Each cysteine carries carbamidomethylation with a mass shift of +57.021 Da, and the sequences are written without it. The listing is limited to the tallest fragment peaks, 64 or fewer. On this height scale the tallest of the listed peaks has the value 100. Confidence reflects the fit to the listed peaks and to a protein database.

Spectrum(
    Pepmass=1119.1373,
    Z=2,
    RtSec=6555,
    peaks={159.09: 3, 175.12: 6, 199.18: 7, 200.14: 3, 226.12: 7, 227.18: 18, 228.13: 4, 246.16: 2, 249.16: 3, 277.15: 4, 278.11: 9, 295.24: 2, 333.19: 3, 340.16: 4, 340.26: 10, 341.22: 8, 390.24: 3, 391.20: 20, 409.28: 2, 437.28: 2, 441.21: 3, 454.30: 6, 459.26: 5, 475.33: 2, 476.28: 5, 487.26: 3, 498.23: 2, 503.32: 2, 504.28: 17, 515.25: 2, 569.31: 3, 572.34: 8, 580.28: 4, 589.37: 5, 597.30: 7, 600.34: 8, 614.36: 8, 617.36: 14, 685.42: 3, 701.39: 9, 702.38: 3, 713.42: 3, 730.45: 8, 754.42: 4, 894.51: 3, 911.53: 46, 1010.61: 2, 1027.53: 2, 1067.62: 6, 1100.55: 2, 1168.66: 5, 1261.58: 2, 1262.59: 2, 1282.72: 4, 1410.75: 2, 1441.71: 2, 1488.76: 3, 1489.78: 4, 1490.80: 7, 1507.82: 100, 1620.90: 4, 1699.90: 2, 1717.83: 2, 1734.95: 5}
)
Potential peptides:
#1 IILYNIPQNTGVPISPALSAR | 99%
Modified residues: none
Theoretical neutral mass: 2236.2580 Da
Precursor error: +0.9 ppm
Explained intensity: 81%
Bond coverage: 14 of 20
Ion assignments: y1 (175.12); a2 (199.18); NI-CO internal (200.14); PQ internal (226.12); b2 (227.18); NI internal (228.13); y2 (246.16); LY-CO internal (249.16); LY internal (277.15); YN internal (278.11); y3 (333.19); PQN internal (340.16); b3 (340.26); ILY internal (390.24); LYN internal (391.20); PQNT internal (441.21); a4 (475.33); PQNTG internal (498.23); b4 (503.32); ILYN internal (504.28); a5 (589.37); PQNTGV internal (597.30); b5-NH3 (600.34); y6 (614.36); b5 (617.36); y7 (701.39); b6-NH3 (713.42); b6 (730.45); y15++ (754.42); y9-NH3 (894.51); y9 (911.53); y11 (1067.62); y12 (1168.66); y13 (1282.72); y15-NH3 (1490.80); y15 (1507.82); y16 (1620.90); y17 (1734.95)

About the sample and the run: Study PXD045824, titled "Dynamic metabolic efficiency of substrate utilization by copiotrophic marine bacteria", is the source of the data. Organisms in this study: Alteromonas macleodii and Ruegeria pomeroyi DSS-3. Conditions of this sample: strain: DSS-3; material: cells; medium: glucose + acetate. Digestion: trypsin. The data come from Orbitrap Fusion.